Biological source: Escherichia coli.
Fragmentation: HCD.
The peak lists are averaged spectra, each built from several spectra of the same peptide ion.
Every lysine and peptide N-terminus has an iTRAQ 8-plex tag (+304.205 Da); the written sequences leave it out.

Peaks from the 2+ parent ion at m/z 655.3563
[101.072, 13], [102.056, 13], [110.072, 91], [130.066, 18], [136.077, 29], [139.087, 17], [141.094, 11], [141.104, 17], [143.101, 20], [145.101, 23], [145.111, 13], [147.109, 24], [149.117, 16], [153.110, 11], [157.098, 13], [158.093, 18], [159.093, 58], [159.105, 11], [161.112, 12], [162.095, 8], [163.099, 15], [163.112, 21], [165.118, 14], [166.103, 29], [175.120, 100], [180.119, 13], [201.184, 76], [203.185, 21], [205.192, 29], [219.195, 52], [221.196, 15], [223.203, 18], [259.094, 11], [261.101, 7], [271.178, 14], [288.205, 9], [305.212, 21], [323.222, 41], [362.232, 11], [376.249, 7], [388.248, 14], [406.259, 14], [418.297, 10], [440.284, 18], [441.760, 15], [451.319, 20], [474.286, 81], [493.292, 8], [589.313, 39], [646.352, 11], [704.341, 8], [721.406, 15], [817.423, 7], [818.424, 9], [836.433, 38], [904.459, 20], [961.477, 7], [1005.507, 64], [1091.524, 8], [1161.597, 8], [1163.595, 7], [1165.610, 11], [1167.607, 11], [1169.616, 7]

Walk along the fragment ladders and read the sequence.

The precursor has m/z 655.3563 and charge 2+, which gives a neutral mass of 1308.698 Da.

Series: y; read from: C-terminus; start: water plus a proton (19.018):
y1 175.120: +156.102 = R
y2 288.205: +113.085 = L/I
y3 474.286: +186.081 = W
y4 589.313: +115.027 = D
y5 704.341: +115.028 = D
y6 817.423: +113.082 = L/I
y7 904.459: +87.036 = S
MH+ - last y ion: 405.25 = T with the terminal +304.21

b series | from N-terminus | start H+ (1.007):
b1 406.259: +405.252 = T with the terminal +304.21
b2 493.292: +87.033 = S
b4 721.406: +228.114 = possibly D + L/I, or E + V
b5 836.433: +115.027 = D
Final b -> MH+ less water: 455.26 = residues not identified by this step

Match = TSLDDWLR, mass (calc.) = 1308.698 Da. The mass differences alone cannot distinguish L from I.

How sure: 0.99
Fragment ions: y1-17 = 158.093, immonium W = 159.093, y1 = 175.120, y2-17 = 271.178, y2 = 288.205, intact tag = 305.212, b1 = 406.259, y3 = 474.286, b2 = 493.292, y4 = 589.313, parent-18(2+) = 646.352, y5 = 704.341, b4 = 721.406, y6 = 817.423, b5-18 = 818.424, b5 = 836.433, y7 = 904.459